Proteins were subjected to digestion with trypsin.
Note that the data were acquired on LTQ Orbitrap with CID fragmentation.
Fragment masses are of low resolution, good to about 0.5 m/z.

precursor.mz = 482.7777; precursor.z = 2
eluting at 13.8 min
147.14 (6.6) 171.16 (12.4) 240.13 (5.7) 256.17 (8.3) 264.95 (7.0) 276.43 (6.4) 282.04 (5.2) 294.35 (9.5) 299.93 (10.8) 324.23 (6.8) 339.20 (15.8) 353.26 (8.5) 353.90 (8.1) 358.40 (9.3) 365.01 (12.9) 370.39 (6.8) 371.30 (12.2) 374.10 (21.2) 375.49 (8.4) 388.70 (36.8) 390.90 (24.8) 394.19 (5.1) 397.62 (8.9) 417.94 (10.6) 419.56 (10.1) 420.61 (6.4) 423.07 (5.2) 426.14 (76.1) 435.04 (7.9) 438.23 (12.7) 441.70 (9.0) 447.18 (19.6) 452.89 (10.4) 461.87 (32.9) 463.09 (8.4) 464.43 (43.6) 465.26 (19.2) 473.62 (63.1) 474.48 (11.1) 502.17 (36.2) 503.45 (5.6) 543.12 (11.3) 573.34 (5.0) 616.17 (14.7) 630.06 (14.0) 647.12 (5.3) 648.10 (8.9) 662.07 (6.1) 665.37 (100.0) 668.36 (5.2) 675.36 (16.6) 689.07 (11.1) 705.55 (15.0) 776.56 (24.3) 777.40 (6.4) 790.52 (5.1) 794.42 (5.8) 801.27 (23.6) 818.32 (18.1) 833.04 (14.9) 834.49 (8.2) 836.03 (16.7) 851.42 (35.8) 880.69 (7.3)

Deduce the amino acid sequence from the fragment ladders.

For the precursor at m/z 482.7777 in charge state 2+, the neutral mass is 963.541 Da.

y ions, from the C-terminus, starting at water plus a proton (19.018):
y1 147.14: +128.12 = K/Q
y3 374.10: +226.96 = possibly A + R, or K/Q + V, or L/I + N (order not shown)
y4 502.17: +128.07 = K/Q
y5 665.37: +163.20 = Y
y6 794.42: +129.05 = E
y7 851.42: +57.00 = G
Gap from the last y ion to MH+: 113.13 = L/I

The b ladder begins at 1.007 (a proton) and is read from the N-terminus:
b2 171.16: +170.15 = possibly A + V, or G + L/I (order not shown)
b3 299.93: +128.77 = E
b 818.32: +518.39 = a stretch that the mass alone does not identify
Between the last b ion and the whole peptide (MH+ - H2O): 128.22 = K/Q

So far the sequence reads LGEY(K/Q)[gap 226.96](K/Q), with masses in place of the unread parts. I and L are not distinguished.

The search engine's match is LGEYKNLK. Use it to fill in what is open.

The gap of 226.96 is NL, calculated 227.127.
Its calculated mass is 963.539 Da, and the precursor gives 963.541.

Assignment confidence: 0.99
Matched peaks:
147.14,y1
171.16,b2
282.04,b3-H2O
299.93,b3
374.10,y3
426.14,y7^2
473.62,precursor-H2O^2
502.17,y4
573.34,b5-H2O
665.37,y5
794.42,y6
818.32,b7
834.49,y7-NH3
851.42,y7